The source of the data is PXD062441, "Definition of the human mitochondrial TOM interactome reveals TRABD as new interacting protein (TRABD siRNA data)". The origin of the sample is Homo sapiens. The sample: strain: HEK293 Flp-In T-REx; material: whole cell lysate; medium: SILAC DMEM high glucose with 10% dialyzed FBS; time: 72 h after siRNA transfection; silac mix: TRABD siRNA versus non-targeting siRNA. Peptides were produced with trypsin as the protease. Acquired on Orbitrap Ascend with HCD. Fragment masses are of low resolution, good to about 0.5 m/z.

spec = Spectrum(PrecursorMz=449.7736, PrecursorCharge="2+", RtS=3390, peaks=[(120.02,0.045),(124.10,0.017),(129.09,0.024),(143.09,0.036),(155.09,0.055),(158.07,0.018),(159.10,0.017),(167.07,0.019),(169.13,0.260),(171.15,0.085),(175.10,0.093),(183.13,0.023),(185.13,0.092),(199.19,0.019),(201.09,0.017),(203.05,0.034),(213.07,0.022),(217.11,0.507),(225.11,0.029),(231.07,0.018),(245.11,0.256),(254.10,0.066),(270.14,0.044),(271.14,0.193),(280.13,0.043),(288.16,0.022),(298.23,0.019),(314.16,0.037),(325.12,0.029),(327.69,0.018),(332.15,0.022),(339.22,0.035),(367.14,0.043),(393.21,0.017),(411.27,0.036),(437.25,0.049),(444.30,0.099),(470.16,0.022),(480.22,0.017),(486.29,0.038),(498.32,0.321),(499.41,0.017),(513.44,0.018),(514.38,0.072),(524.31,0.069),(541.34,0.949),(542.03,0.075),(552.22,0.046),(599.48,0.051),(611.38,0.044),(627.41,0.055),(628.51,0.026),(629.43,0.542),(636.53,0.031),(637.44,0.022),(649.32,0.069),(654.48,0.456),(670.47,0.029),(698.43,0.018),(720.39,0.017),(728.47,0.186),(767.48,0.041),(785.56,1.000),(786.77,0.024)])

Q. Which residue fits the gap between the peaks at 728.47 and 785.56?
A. It works out to 57.09, which fits glycine (G) (residue mass 57.02).

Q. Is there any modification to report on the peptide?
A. Yes, the peptide carries a heavy SILAC label on R8.

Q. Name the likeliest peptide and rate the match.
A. IGVMSLIR(+10) (confident, 99%)

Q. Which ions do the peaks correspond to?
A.
| m/z | ion |
|---|---|
| 143.09 | a2 |
| 171.15 | b2 |
| 185.13 | y1 |
| 270.14 | b3 |
| 298.23 | y2 |
| 411.27 | y3 |
| 498.32 | y4 |
| 499.41 | y4 M+1 |
| 611.38 | y5-H2O |
| 629.43 | y5 |
| 728.47 | y6 |
| 767.48 | y7-H2O |
| 785.56 | y7 |